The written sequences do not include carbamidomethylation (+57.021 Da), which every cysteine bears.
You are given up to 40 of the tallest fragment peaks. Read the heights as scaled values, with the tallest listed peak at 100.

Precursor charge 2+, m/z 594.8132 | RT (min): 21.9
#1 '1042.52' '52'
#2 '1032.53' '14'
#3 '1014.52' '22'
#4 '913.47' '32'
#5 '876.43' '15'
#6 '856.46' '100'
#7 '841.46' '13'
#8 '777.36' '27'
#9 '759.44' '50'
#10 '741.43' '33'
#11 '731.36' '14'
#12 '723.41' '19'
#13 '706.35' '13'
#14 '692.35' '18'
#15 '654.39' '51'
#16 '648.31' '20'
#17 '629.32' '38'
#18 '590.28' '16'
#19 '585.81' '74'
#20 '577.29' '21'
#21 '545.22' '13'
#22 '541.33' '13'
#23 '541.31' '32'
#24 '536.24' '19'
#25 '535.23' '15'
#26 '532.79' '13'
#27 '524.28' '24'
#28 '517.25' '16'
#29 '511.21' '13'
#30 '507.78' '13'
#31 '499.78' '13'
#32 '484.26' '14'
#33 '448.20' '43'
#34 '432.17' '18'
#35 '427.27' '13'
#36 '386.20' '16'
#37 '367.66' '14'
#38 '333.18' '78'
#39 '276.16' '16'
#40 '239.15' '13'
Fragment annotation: no ion series assigned
Call: unidentified

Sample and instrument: organism=Homo sapiens. The sample: strain: FreeStyle 293-F; material: cells; treatment: glucagon (1-29); dose: 1 µM; time: 10 min. The digesting enzyme was trypsin.